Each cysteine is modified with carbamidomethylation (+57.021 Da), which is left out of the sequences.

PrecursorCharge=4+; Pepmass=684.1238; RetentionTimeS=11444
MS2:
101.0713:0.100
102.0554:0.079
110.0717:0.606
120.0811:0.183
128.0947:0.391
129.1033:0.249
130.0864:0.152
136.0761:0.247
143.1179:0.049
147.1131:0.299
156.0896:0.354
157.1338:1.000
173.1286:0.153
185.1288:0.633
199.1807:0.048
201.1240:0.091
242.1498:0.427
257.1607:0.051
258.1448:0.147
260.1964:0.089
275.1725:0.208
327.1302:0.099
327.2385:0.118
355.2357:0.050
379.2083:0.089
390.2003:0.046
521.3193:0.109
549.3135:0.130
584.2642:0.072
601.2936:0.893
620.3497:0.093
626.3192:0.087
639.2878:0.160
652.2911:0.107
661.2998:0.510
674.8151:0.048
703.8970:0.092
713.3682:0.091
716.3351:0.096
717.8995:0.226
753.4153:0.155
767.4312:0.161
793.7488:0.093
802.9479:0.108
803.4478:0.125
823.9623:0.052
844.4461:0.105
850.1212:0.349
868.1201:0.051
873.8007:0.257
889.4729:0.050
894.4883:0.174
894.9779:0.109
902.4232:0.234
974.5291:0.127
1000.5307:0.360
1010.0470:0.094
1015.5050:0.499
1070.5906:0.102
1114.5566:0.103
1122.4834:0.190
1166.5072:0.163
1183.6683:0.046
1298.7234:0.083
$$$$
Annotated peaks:
147.1131  y1
275.1725  y2
390.2003  y3
601.2936  y5
902.4232  y8
1015.5050  y9
626.3192  y11++
894.4883  y16++
1000.5307  y18++
850.1212  y23+++
873.8007  y24+++
185.1288  b2
242.1498  b3
355.2357  b4
129.1033  y1-H2O
130.0864  y1-NH3
257.1607  y2-H2O
258.1448  y2-NH3
584.2642  y5-NH3
157.1338  a2
327.2385  a4
173.1286  int. IS-CO
201.1240  int. IS
327.1302  int. DPN
379.2083  int. LQH
101.0713  Imm-Q
110.0717  Imm-H
Hits:
1. LAGLLQHPDPIVINHVISVDPNDQK via the M+1 peak [0.80]
2. LAGLLQ(deam)HPDPIVINHVISVDPNDQK [0.10]
Source protein: SWI/SNF-related matrix-associated actin-dependent regulator of chromatin subfamily D member 2 (SMARCD2, Q92925) | Neutral mass: 2732.466 Da (M+1 peak)

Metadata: Taxonomy: Homo sapiens. Sample details: material: cell line; strain: TOV112DR. Proteolysis was carried out with trypsin. Fragmentation used: HCD.